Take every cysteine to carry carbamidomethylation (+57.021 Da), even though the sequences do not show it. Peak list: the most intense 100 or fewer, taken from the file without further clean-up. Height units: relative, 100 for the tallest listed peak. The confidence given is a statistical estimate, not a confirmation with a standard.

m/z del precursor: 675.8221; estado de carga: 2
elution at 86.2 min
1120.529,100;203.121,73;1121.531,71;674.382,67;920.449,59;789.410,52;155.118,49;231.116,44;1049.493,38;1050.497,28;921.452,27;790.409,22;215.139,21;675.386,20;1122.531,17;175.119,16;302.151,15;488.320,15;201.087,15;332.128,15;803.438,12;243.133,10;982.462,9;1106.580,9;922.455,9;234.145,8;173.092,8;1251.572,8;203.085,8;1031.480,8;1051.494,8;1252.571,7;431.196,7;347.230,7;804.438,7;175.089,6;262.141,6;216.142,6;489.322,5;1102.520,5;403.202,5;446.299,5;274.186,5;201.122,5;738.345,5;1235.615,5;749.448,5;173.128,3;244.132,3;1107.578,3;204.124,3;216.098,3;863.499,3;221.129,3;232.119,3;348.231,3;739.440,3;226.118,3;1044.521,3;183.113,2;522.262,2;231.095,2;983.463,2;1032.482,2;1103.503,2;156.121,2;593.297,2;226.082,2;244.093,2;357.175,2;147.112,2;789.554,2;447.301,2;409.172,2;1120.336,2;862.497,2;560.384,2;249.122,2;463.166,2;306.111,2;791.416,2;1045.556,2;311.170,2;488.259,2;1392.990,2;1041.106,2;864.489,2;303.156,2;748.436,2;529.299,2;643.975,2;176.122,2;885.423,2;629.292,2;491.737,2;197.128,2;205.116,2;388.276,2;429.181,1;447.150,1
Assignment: VMAEMDGETIVR, almost certain
PTMs: none
Monoisotopic mass: 1349.6319 Da
Precursor mass error: -1.7 ppm
Matched intensity: 70%
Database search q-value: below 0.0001
Precursor neutral mass: 1349.630 Da
Residues the ladder does not order: D6-E8, T9-I10
Assigned peaks: 173.092 [AE-CO internal] | 175.089 [MA-CO internal] | 175.119 [y(1)] | 176.122 [y(1) isotope] | 197.128 [TI-H2O internal] | 201.087 [AE internal] | 203.085 [MA internal] | 203.121 [a(2)] | 204.124 [a(2) isotope] | 215.139 [TI internal] | 216.142 [TI internal isotope] | 231.116 [b(2)] | 232.119 [b(2) isotope] | 274.186 [y(2)] | 302.151 [b(3)] | 303.156 [b(3) isotope] | 332.128 [MAE internal] | 403.202 [a(4)] | 431.196 [b(4)] | 463.166 [MAEM internal] | 488.320 [y(4)] | 489.322 [y(4) isotope] | 789.410 [y(7)] | 790.409 [y(7) isotope] | 791.416 [y(7) 2nd isotope] | 920.449 [y(8)] | 921.452 [y(8) isotope] | 922.455 [y(8) 2nd isotope] | 1031.480 [y(9)-H2O] | 1032.482 [y(9)-H2O isotope] | 1049.493 [y(9)] | 1050.497 [y(9) isotope] | 1051.494 [y(9) 2nd isotope] | 1102.520 [y(10)-H2O] | 1103.503 [y(10)-NH3] | 1120.529 [y(10)] | 1121.531 [y(10) isotope] | 1122.531 [y(10) 2nd isotope] | 1251.572 [y(11)] | 1252.571 [y(11) isotope]

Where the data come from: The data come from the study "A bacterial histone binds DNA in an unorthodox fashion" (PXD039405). Sample conditions: organism: Bdellovibrio bacteriovorus; material: cells; extract: whole cell extract; method: Q Exactive, HCD, 120 min gradient. Proteins were digested with trypsin. How were the ions fragmented? By HCD.